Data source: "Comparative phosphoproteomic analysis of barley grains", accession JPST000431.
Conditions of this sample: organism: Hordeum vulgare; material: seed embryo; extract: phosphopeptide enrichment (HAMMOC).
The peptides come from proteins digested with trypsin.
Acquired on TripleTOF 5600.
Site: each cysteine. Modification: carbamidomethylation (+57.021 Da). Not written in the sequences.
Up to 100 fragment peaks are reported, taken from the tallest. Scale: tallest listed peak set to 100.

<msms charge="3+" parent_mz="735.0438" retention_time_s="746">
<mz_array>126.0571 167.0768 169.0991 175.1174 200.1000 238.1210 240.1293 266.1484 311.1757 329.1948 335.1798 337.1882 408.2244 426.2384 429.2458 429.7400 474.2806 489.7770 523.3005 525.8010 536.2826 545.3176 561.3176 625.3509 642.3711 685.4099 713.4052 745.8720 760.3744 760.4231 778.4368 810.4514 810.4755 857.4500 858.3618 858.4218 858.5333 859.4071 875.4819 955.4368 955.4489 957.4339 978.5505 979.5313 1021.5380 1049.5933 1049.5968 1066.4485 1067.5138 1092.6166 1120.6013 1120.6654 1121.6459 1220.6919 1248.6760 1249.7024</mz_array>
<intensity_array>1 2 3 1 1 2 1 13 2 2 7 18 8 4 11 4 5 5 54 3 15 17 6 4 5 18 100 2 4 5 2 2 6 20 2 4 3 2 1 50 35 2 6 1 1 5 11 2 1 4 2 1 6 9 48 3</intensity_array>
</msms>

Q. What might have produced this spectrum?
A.
- RFAVAPAPPAAAQPPAS(ph)PPPGR (prob. 99%)

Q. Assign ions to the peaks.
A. b7 = 713.4052 | y5 = 523.3005 | y9 = 955.4368 | b13 = 1248.6760 | y9-H3PO4 = 857.4500 | int APAP = 337.1882 | a7 = 685.4099 | b5 = 545.3176 | int PPAAAQ = 536.2826 | int PAP = 266.1484 | a13 = 1220.6919 | int PPAAA = 408.2244 | b10 = 978.5505 | b4 = 474.2806 | b10^2 = 489.7770 | y8-H3PO4 = 760.4231 | b6 = 642.3711 | b11 = 1049.5933 | y4 = 426.2384 | b6-NH3 = 625.3509 | y15^2 = 745.8720 | y3 = 329.1948 | b8 = 810.4514 | y1 = 175.1174

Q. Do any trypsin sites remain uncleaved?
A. Uncut after R1; total 1.

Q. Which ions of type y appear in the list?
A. y1, y3, y4, y5, y9 and y15.

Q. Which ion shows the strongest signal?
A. The annotation at m/z 713.4052 is b7, which stands for the first 7 residues (RFAVAPA), charge 1+.